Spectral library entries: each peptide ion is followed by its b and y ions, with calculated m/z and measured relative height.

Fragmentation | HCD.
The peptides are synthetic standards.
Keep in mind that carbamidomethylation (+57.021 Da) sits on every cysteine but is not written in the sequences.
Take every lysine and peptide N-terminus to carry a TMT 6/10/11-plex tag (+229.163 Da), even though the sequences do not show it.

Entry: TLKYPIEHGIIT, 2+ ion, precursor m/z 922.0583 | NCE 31
233.15: 1 "y2"
331.22: 3 "b1"
444.30: 2 "b2"
540.31: 6 "y5"
587.88: 9 "b6(2+)"
652.40: 25 "b7(2+)"
669.36: 2 "y6"
720.93: 36 "b8(2+)"
749.45: 100 "b9(2+)"
801.56: 8 "b3"
805.99: 85 "b10(2+)"
862.53: 49 "b11(2+)"
879.49: 5 "y8"
964.62: 10 "b4"
1042.56: 1 "y9"
1174.76: 5 "b6"
1303.80: 8 "b7"

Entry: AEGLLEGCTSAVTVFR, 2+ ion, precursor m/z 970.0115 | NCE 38
175.12: 74 "y1"
301.21: 80 "b1"
322.19: 19 "y2"
421.26: 12 "y3"
430.25: 83 "b2"
487.27: 87 "b3"
522.30: 19 "y4"
600.36: 100 "b4"
621.37: 9 "y5"
692.41: 11 "y6"
713.44: 63 "b5"
779.44: 11 "y7"
842.48: 44 "b6"
880.49: 11 "y8"
899.50: 20 "b7"
1040.52: 5 "y9"
1059.53: 10 "b8"
1097.54: 41 "y10"
1160.58: 4 "b9"
1226.58: 19 "y11"
1247.61: 6 "b10"
1318.65: 8 "b11"
1339.67: 15 "y12"
1417.72: 4 "b12"
1452.75: 4 "y13"
1509.77: 11 "y14"
1518.77: 2 "b13"
1638.82: 5 "y15"

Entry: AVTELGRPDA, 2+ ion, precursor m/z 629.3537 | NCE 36
205.08: 2 "y2"
301.21: 31 "b1"
302.13: 44 "y3"
400.28: 19 "b2"
458.24: 2 "y4"
478.79: 71 "b7(2+)"
501.32: 14 "b3"
515.26: 5 "y5"
527.32: 3 "b8(2+)"
584.83: 100 "b9(2+)"
628.34: 26 "y6"
630.37: 58 "b4"
743.45: 21 "b5"
757.38: 5 "y7"
800.47: 14 "b6"
858.43: 19 "y8"
957.50: 19 "y9"

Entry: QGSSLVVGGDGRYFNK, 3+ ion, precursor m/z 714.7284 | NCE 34
358.23: 15 "b1"
376.28: 15 "y1"
490.32: 8 "y2"
507.29: 100 "y6(2+)"
589.31: 15 "b4"
637.39: 8 "y3"
671.87: 8 "b12(2+)"
702.40: 23 "b5"
800.45: 15 "y4"
801.47: 23 "b6"
892.98: 15 "y15(2+)"
900.54: 8 "b7"
1129.61: 15 "b10"

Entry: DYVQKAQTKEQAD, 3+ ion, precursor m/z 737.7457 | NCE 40
134.04: 9 "y1"
205.08: 3 "y2"
345.20: 100 "b1"
508.26: 56 "b2"
546.83: 35 "b5(2+)"
582.34: 26 "b6(2+)"
607.33: 44 "b3"
646.37: 26 "b7(2+)"
696.90: 10 "b8(2+)"
735.39: 34 "b4"
738.92: 7 "y9(2+)"
802.95: 8 "y10(2+)"
819.44: 16 "y5"
852.49: 10 "y11(2+)"
920.49: 19 "y6"
934.02: 15 "y12(2+)"
1048.55: 12 "y7"
1092.65: 4 "b5"
1119.58: 16 "y8"
1291.74: 5 "b7"

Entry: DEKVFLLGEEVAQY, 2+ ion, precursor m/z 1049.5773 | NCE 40
182.08: 8 "y1"
310.14: 4 "y2"
345.20: 17 "b1"
381.18: 1 "y3"
474.24: 11 "b2"
652.40: 60 "b7(2+)"
680.92: 56 "b8(2+)"
745.44: 100 "b9(2+)"
809.96: 88 "b10(2+)"
831.50: 21 "b3"
859.49: 11 "b11(2+)"
895.01: 3 "b12(2+)"
930.57: 16 "b4"
1077.63: 21 "b5"
1190.72: 15 "b6"
1303.80: 7 "b7"
1360.82: 4 "b8"
1489.87: 5 "b9"
1618.91: 3 "b10"

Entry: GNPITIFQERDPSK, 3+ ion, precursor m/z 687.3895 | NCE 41
280.68: 5 "y3(2+)"
287.19: 34 "b1"
376.28: 81 "y1"
401.23: 79 "b2"
416.25: 10 "y5(2+)"
463.31: 18 "y2"
480.77: 3 "y6(2+)"
498.29: 12 "b3"
560.36: 100 "y3"
611.37: 22 "b4"
674.87: 4 "y9(2+)"
675.39: 12 "y4"
693.39: 6 "b10(2+)"
712.42: 30 "b5"
725.40: 5 "y10(2+)"
750.90: 22 "b11(2+)"
799.43: 4 "b12(2+)"
825.50: 11 "b6"
830.47: 11 "y12(2+)"
887.49: 4 "y13(2+)"
972.57: 6 "b7"
1235.66: 4 "y8"

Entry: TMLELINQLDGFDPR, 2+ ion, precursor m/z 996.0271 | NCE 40
175.12: 27 "y1"
272.17: 100 "y2"
331.22: 10 "b1"
462.26: 12 "b2"
575.34: 9 "b3"
591.29: 3 "y5"
704.39: 27 "b4"
817.47: 13 "b5"
930.55: 4 "b6"
1044.60: 2 "b7"

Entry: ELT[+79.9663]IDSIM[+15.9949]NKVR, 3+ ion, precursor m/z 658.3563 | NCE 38
175.12: 85 "y1"
274.19: 10 "y2"
316.23: 7 "y3(2+)"
359.21: 73 "b1"
373.25: 18 "y4(2+)"
446.77: 4 "y5(2+)"
472.30: 53 "b2"
503.31: 6 "y6(2+)"
546.82: 100 "y7(2+)"
660.88: 22 "y9(2+)"
745.49: 11 "y4"
881.42: 11 "b5"

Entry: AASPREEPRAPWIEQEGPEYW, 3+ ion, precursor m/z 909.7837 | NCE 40
205.10: 100 "y1"
301.21: 38 "b1"
356.72: 37 "b5(2+)"
368.16: 86 "y2"
372.24: 44 "b2"
421.24: 15 "b6(2+)"
459.28: 60 "b3"
485.76: 81 "b7(2+)"
534.29: 7 "b8(2+)"
594.26: 9 "y4"
612.34: 35 "b9(2+)"
647.86: 6 "b10(2+)"
651.28: 4 "y5"
696.38: 9 "b11(2+)"
789.42: 20 "b12(2+)"
841.47: 11 "b6"
845.96: 7 "b13(2+)"
910.49: 45 "b14(2+)"
970.52: 44 "b7"
974.52: 12 "b15(2+)"
1039.04: 26 "b16(2+)"
1067.57: 36 "b8"
1180.60: 18 "b19(2+)"